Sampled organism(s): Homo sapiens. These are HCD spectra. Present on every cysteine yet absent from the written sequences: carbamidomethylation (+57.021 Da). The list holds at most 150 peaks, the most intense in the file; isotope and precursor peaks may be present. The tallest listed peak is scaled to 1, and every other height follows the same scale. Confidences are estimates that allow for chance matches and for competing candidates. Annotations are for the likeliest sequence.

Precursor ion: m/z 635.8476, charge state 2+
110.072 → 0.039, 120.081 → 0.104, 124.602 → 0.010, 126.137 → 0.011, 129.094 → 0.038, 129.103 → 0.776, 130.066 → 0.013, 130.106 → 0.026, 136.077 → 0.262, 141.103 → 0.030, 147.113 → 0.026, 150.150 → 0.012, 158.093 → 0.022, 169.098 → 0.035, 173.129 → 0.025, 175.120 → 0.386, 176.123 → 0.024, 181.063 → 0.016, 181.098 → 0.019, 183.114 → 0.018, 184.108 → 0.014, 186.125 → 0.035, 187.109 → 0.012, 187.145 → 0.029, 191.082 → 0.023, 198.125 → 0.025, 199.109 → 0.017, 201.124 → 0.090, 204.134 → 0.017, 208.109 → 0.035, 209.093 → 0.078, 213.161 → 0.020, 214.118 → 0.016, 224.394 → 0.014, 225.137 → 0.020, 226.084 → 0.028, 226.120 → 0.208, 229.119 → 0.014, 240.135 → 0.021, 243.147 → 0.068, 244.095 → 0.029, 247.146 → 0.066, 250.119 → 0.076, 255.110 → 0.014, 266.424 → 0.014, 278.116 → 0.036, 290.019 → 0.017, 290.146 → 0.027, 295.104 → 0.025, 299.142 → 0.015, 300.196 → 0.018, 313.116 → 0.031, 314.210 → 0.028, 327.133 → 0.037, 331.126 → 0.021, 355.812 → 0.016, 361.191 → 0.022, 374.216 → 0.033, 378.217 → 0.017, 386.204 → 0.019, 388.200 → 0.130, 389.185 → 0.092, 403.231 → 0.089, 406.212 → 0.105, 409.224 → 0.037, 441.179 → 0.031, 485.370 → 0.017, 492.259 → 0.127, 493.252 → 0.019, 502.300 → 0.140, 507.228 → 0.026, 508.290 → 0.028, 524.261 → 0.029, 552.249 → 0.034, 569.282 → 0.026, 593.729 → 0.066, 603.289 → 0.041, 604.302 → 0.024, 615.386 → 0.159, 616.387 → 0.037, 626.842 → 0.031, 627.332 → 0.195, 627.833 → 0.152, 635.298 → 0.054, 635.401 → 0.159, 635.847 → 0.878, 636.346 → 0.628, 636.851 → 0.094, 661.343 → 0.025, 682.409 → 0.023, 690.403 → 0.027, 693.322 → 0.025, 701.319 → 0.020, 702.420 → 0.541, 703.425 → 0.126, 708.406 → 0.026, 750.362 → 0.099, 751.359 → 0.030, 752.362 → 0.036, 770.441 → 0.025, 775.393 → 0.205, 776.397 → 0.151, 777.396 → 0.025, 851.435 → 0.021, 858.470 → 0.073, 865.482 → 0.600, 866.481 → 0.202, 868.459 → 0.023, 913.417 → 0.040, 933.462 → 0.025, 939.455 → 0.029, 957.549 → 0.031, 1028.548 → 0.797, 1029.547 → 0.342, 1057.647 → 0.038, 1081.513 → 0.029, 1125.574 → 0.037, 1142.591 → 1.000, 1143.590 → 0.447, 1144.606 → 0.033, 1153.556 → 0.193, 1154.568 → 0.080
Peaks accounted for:
175.120	y1 +R
290.146	y2 +D
403.231	y3 +L
502.300	y4 +V
615.386	y5 +L
702.420	y6 +S
865.482	y7 +Y
1028.548	y8 +Y
1142.591	y9 +N
243.147	b2 +KN
406.212	b3 +Y
569.282	b4 +Y
868.459	b7 +SLV
158.093	y1-NH3
386.204	y3-NH3
1125.574	y9-NH3
225.137	b2-H2O
226.120	b2-NH3
388.200	b3-H2O
389.185	b3-NH3
552.249	b4-NH3
752.362	b6-NH3
851.435	b7-NH3
378.217	a3
626.842	precursor-H2O^2
627.332	precursor-NH3^2
635.847	precursor^2
173.129	int(SL-CO)
183.114	int(SL-H2O)
201.124	int(SL)
213.161	int(LV)
229.119	int(LD)
250.119	int(NY-CO)
278.116	int(NY)
299.142	int(YY-CO)
300.196	int(SLV)
327.133	int(YY)
441.179	int(NYY)
136.077	immonium Y
176.123	y1 13C
616.387	y5 13C
627.833	precursor-NH3^2 13C
636.346	precursor^2 13C
636.851	precursor^2 13C2
703.425	y6 13C
866.481	y7 13C
1029.547	y8 13C
1143.590	y9 13C
Candidates, best first: {"KNYYSLVLDR": "99%"}
Modifications: none
Formula: C58H91N15O17
Share of listed intensity explained: 69%
Bonds covered: 9 of 9
From protein: Protocadherin alpha-9 (PCDHA9, Q9Y5H5)
Residues: 402-411
Taxon: Homo sapiens
Measured neutral mass: 1269.681 Da
Residues the ladder does not order: none